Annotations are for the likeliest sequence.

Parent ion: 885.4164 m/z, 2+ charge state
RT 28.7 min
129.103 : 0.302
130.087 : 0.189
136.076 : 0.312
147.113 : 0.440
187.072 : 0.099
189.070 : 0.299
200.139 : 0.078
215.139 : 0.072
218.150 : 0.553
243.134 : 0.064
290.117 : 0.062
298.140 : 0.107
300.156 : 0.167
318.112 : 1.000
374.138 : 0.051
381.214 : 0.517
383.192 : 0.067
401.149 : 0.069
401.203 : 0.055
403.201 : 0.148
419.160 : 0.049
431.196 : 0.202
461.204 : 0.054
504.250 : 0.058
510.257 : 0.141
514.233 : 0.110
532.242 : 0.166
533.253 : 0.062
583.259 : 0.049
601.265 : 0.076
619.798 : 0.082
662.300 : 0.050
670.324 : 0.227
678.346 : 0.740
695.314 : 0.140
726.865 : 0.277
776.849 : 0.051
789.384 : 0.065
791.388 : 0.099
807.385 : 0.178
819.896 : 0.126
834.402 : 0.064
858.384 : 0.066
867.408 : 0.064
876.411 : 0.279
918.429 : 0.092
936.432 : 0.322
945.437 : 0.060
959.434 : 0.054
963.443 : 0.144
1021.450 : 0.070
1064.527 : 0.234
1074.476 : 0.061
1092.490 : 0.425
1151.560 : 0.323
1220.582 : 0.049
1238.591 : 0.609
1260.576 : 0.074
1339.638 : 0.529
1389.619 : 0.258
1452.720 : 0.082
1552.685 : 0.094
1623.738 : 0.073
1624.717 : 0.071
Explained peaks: y1 +K (147.113), y2 +A (218.150), y3 +Y (381.214), y4 +E (510.257), y6 +PA (678.346), y7 +E (807.385), y8 +E (936.432), y9 +K (1064.527), y10 +S (1151.560), y11 +S (1238.591), y11++ (619.798), y12 +T (1339.638), y12++ (670.324), y13 +L (1452.720), y13++ (726.865), y14++ +E (791.388), y15++ +G (819.896), b2 +MG (189.070), b3 +E (318.112), b4 +L (431.196), b5 +T (532.242), b8 +SSK (834.402), b9 +E (963.443), b10 +E (1092.490), b12 +PA (1260.576), b13 +E (1389.619), b13++ (695.314), b14 +Y (1552.685), b14++ (776.849), y1-H2O (129.103), y1-NH3 (130.087), y2-H2O (200.139), y7-H2O (789.384), y8-H2O (918.429), y11-H2O (1220.582), b5-H2O (514.233), b6-H2O (601.265), b9-H2O (945.437), b10-H2O (1074.476), a3 (290.117), a4 (403.201), a5 (504.250), p-H2O++ (876.411), GE internal (187.072), LT internal (215.139), EL internal (243.134), EPA internal (298.140), GEL internal (300.156), GELT internal (401.203), PAEY internal (461.204), imm Y (136.076)
Possible peptides:
  MGELTSSKEEPAEYAK [high]
PTMs: none
Bond coverage: 14 of 15
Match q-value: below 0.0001
Residues whose order the peaks leave open: P11-A12

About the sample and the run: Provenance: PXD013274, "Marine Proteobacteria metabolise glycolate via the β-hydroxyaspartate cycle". The sample originates from Paracoccus denitrificans PD1222. Sample conditions: strain: PD1222; material: cells; time: mid-exponential phase; extract: SDS lysate, tryptic peptides (SP3). Proteins were proteolysed with trypsin. Measurements were performed with Q Exactive as the instrument.